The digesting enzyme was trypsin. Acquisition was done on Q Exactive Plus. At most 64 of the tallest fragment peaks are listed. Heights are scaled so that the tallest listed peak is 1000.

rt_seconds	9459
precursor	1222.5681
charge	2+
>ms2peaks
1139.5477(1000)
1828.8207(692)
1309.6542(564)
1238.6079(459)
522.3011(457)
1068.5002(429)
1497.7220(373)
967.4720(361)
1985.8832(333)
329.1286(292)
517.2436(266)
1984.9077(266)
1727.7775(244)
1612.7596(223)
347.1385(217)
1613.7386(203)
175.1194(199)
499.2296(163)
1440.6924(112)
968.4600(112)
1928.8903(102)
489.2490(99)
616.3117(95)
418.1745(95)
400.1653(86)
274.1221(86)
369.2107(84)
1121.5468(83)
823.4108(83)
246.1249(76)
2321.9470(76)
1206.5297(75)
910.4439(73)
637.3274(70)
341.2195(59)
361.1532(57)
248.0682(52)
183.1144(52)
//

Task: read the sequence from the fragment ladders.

The precursor ion at m/z 1222.5681 carries charge 2+, so its neutral mass is 2443.122 Da.

y series, read from the C-terminus, beginning at water plus a proton (19.018):
y1 175.1194: +156.1016 = R
y ion 522.3011: +347.1817 = a gap of unknown composition
y ion 637.3274: +115.0263 = D
y ion 823.4108: +186.0834 = W
y ion 910.4439: +87.0331 = S
y ion 967.4720: +57.0281 = G
y ion 1068.5002: +101.0282 = T
y ion 1139.5477: +71.0475 = A
y ion 1238.6079: +99.0602 = V
y ion 1309.6542: +71.0463 = A
y ion 1440.6924: +131.0382 = M
y ion 1497.7220: +57.0296 = G
y ion 1612.7596: +115.0376 = D
y ion 1727.7775: +115.0179 = D
y ion 1828.8207: +101.0432 = T
y ion 1984.9077: +156.0870 = a gap (could be R, or G + V, in either order)
End of the y ladder to MH+: 459.22 = a gap of unknown composition

We read the b series from the N-terminus, starting from a proton (1.007):
b ion 347.1385: +346.1312 = a gap of unknown composition
b ion 517.2436: +170.1051 = a gap (could be A + V, or G + L/I, in either order)
b ion 616.3117: +99.0681 = V

The complement of y 1984.9077 lies 113.09 from b 347.1385: L/I
The complement of y 1984.9077 lies 57.02 from b 517.2436: G

These steps get as far as {346.1312}LGVTDDGMAVATGSWD{347.1817}R, leaving the gaps open. Leu and Ile weigh the same, so both are written L.

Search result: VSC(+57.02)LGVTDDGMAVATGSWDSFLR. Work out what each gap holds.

346.1312 Da is VSC(+57.02), whose residues add up to 346.131.
347.1817 Da is SFL, whose residues add up to 347.185.
The whole peptide comes to 2443.115 Da, against 2443.122 measured.

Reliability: 99%
Identified fragments: y1 175.1194 | internal C(+57.02)L-28 246.1249 | internal SC(+57.02) 248.0682 | internal C(+57.02)L 274.1221 | b3-18 329.1286 | b3 347.1385 | internal SC(+57.02)L 361.1532 | internal SC(+57.02)LG 418.1745 | a5 489.2490 | b5-18 499.2296 | b5 517.2436 | y4 522.3011 | b6 616.3117 | y5 637.3274 | y6 823.4108 | y7 910.4439 | y8 967.4720 | y9 1068.5002 | y10-18 1121.5468 | y10 1139.5477 | y11 1238.6079 | y12 1309.6542 | y13 1440.6924 | y14 1497.7220 | y15 1612.7596 | y16 1727.7775 | y17 1828.8207 | y19 1984.9077